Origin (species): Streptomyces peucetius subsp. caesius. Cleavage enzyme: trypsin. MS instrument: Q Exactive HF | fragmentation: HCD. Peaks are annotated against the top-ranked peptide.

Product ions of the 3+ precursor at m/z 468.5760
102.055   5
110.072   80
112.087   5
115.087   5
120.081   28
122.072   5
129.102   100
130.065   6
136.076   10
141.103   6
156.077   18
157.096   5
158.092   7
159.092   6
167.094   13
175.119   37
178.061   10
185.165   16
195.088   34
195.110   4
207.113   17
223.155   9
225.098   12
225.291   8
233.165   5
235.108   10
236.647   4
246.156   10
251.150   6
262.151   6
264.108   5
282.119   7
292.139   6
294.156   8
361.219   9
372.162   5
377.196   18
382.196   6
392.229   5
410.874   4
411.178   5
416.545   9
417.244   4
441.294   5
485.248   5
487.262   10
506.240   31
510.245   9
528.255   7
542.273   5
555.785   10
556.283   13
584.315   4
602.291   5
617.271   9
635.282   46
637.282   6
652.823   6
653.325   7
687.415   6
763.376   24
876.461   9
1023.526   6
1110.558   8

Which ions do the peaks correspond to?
{"129.102": "a(2)", "110.072": "imm. H", "635.282": "y(5)", "175.119": "y(1)", "195.088": "GH internal", "506.240": "y(4)", "120.081": "imm. F", "763.376": "y(6)", "377.196": "y(3)", "207.113": "SF-CO internal", "167.094": "GH-CO internal", "556.283": "y(9)^2 iso1", "225.098": "HS internal", "555.785": "y(9)^2", "246.156": "y(2)", "235.108": "SF internal", "416.545": "y(10)^3", "876.461": "y(7)", "617.271": "y(5)-H2O", "510.245": "b(5)-H2O", "294.156": "b(3)", "1110.558": "y(9)", "528.255": "b(5)", "653.325": "y(11)^2 iso1", "282.119": "GHS internal", "158.092": "y(1)-NH3", "1023.526": "y(8)", "382.196": "y(6)^2", "652.823": "y(11)^2", "264.108": "GHS-H2O internal", "112.087": "imm. R-NH3", "102.055": "imm. E", "485.248": "HSFI internal", "157.096": "b(2)"}

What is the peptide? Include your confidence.
#1 VGHSFIKEEMAR (secure)